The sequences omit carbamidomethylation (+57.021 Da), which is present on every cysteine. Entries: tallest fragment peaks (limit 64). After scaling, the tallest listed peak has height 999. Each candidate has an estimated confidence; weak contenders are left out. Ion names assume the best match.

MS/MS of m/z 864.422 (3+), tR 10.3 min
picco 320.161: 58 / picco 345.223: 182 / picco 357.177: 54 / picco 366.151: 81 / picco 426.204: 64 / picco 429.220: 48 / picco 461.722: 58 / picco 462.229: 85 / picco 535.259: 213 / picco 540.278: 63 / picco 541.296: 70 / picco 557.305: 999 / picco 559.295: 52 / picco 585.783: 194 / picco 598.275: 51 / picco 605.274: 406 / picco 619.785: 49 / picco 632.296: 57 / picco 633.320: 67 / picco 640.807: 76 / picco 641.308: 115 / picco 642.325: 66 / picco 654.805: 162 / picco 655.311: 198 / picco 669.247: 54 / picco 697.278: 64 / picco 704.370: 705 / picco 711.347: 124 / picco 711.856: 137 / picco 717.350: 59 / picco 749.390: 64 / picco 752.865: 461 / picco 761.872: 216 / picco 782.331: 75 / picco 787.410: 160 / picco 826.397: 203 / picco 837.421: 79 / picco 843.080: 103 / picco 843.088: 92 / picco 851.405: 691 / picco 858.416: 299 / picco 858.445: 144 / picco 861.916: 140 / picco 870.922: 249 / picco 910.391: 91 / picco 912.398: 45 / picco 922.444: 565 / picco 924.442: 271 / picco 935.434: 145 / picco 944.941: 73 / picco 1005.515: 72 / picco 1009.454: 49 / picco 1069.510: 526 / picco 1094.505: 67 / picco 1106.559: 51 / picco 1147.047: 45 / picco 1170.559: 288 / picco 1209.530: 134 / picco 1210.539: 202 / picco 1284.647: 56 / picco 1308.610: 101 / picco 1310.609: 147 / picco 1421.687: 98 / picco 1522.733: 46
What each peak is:
345.223  y3
557.305  y5
704.370  y6
851.405  y7
426.204  y7++
922.444  y8
461.722  y8++
1069.510  y9
535.259  y9++
1170.559  y10
585.783  y10++
642.325  y11++
357.177  b4
541.296  b6
749.390  b8
1094.505  b11
1209.530  b12
605.274  b12++
1308.610  b13
654.805  b13++
1421.687  b14
711.347  b14++
1522.733  b15
761.872  b15++
870.922  b17++
540.278  y5-NH3
787.410  y7-CH4SO
858.445  y8-CH4SO
1005.515  y9-CH4SO
1106.559  y10-CH4SO
633.320  y11-H2O++
752.865  b15-H2O++
826.397  b16-H2O++
861.916  b17-H2O++
935.434  b18-H2O++
843.088  precursor-CH4SO+++
858.416  precursor-H2O+++
320.161  internal TFA
655.311  b13++ isotope
711.856  b14++ isotope
Peptide call: ADIGALAHSEEDVLTFAM(ox)FPDIGR (99%)
Molecular formula: C114H175N29O38S | Intensity explained: 81% | Cleavages seen: 13 of 23 | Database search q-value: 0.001 | Order taken from the database: A1-G4, A5-L6, A7-H8, S9-E11, P20-D21, I22-R24

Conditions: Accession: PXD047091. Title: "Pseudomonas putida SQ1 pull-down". Organism(s): Pseudomonas putida. The sample: strain: SQ1; material: cell lysate; medium: sulfoquinovose; extract: streptavidin pull-down, on-bead digest. enzyme=trypsin. The mass spectrometer was Bruker Daltonics timsTOF series.